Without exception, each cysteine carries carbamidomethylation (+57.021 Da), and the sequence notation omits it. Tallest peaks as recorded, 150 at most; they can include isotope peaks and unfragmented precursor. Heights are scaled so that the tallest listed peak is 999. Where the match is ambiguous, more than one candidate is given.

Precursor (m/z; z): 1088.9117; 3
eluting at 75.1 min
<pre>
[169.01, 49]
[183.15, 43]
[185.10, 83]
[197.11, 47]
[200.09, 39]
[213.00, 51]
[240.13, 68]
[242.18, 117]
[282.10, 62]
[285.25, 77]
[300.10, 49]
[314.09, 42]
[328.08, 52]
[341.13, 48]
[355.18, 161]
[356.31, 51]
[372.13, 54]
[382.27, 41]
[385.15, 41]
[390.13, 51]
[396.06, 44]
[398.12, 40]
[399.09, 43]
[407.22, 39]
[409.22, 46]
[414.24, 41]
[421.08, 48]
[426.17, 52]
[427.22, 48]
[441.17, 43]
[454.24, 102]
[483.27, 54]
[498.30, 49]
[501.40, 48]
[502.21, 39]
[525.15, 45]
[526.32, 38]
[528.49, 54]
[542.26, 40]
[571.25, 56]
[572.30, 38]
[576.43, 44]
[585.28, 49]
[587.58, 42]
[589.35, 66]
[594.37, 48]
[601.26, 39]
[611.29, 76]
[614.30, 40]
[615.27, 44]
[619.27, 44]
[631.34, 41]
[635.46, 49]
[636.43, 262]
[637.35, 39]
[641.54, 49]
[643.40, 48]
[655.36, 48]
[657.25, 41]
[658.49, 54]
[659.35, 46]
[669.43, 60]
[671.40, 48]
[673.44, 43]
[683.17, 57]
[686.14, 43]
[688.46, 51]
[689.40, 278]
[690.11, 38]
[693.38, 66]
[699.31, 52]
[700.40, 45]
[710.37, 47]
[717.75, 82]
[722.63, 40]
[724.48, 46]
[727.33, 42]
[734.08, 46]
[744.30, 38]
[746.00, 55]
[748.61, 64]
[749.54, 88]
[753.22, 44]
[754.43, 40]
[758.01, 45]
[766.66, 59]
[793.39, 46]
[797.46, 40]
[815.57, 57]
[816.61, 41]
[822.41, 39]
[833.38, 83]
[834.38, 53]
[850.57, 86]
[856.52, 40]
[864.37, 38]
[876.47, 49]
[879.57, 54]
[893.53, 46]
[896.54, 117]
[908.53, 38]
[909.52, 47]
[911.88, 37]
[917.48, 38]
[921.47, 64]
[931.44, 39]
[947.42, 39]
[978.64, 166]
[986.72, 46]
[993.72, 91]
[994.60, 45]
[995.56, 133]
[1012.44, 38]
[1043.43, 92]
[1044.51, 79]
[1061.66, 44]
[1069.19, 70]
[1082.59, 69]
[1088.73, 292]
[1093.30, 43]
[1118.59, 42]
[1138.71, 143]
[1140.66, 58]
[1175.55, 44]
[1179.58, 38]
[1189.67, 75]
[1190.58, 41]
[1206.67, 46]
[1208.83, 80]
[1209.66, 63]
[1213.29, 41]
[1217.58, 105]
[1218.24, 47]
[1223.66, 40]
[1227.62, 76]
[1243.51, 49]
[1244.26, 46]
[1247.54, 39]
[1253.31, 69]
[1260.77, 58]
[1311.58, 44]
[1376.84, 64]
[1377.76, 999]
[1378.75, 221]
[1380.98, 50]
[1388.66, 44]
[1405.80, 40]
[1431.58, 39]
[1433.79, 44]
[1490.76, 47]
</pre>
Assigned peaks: 185.10 -> y1 +R[Label:13C(6)15N(4)] | 636.43 -> y6 | 749.54 -> y7 +L | 850.57 -> y8 +T | 978.64 -> y10 +GA | 1138.71 -> y11 +C | 1377.76 -> y14 +PAA | 689.40 -> y14^2+ | 242.18 -> b3 +AAV | 454.24 -> b5 +LV | 710.37 -> b7 +QQ | 896.54 -> b8 +W | 995.56 -> b9 +V | 1082.59 -> b10 +S | 355.18 -> y3 or b4 | 637.35 -> y6 isotope | 1378.75 -> y14 isotope
ID: AAVLVQQWVSYADTELIPAACGATLPALGLR[Label:13C(6)15N(4)] (confidence 99%)
Elemental formula: C141[13C]6H236N34[15N]4O43S
Precursor error: -3.6 ppm
Protein: Valine--tRNA ligase (VARS1, P26640)
Residues: 92-122
Organism: Homo sapiens
Neutral mass: 3263.713 Da
Order not shown by the fragments: A1-V3, L4-V5, Y11-I17, P18-A20, G22-A23, P26-L30

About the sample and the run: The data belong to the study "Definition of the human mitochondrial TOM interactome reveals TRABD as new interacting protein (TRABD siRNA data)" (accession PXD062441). Material from Homo sapiens was analysed. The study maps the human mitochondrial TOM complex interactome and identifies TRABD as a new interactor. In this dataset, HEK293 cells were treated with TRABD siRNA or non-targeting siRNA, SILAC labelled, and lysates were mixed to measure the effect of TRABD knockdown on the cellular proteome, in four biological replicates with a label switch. Sample details: strain: HEK293 Flp-In T-REx; material: whole cell lysate; medium: SILAC DMEM high glucose with 10% dialyzed FBS; time: 72 h after siRNA transfection; silac mix: TRABD siRNA versus non-targeting siRNA. Proteolysis: trypsin. The mass spectrometer used was Orbitrap Ascend, with HCD as the fragmentation method. Fragment tolerance: 0.5 m/z.